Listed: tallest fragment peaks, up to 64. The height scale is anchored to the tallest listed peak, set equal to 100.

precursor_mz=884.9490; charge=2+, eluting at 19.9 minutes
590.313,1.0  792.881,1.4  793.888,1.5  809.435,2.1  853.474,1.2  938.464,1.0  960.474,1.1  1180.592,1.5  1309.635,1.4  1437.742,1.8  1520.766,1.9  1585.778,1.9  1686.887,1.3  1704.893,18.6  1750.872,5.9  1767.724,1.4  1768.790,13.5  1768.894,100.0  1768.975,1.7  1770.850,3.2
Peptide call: AIM[Oxidation]KEIEENKTQYR - 90%
Elemental formula: C75H125N21O26S
Error: +0.5 ppm
Share of listed intensity explained: 69%
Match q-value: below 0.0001
Source protein: Ribosome-binding factor A (rbfA, A0A3M7TGP9)
Protein positions: 62-75
Organism: Chryseobacterium nematophagum
Assigned peaks: {"809.44": "y6", "938.46": "y7", "1180.59": "y9", "1309.64": "y10", "1437.74": "y11", "792.88": "y12 2+", "960.47": "b8", "1520.77": "y12-CH4SO", "1768.89": "precursor"}

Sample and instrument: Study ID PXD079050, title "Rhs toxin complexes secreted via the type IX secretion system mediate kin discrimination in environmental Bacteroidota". Sample: Chryseobacterium nematophagum. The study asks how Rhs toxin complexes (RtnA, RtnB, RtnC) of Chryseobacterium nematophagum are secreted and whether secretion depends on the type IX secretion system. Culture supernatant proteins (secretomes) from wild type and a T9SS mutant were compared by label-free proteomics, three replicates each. For digestion, trypsin was used. The spectra were recorded on timsTOF HT.